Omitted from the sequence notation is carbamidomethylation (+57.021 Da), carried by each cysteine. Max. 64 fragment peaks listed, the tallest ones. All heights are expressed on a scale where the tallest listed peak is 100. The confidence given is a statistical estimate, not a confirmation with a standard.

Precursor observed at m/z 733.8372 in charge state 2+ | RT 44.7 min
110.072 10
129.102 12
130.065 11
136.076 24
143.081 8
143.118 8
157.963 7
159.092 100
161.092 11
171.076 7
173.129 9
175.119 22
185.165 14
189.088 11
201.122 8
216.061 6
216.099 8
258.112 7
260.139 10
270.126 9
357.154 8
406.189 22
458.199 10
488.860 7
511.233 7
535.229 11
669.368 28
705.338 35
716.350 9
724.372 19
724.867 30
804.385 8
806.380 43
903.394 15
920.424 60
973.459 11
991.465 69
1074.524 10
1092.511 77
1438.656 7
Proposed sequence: TSWTANTGIEACR, very strong, 99%
Molecular formula: C60H95N19O22S | Precursor error: -1.5 ppm | Share of listed intensity explained: 66% | Bond coverage: 9 of 12 | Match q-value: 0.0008 | Organism: Homo sapiens | Precursor neutral mass: 1465.660 Da | Peptide ends: one end was not made by the enzyme | Order not fixed by the main ion series: T1-S2, G8-I9, A11-C12
Explained peaks:
ion	m/z
imm W	159.092
a2	161.092
b2-H2O	171.076
y1	175.119
b2	189.088
int(NT)	216.099
b3-H2O	357.154
y3	406.189
b4-H2O	458.199
y4	535.229
y6	705.338
y7	806.380
y8-NH3	903.394
y8	920.424
y9-H2O	973.459
y9	991.465
y10	1092.511

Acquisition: In terms of species, the sample is from Homo sapiens. Recorded for this sample: material: laser-microdissected kidney biopsy tissue (FFPE); clinical group: idiopathic nephrotic syndrome. Protease: trypsin. Tandem mass spectra were obtained on Orbitrap Exploris 480 by means of HCD fragmentation.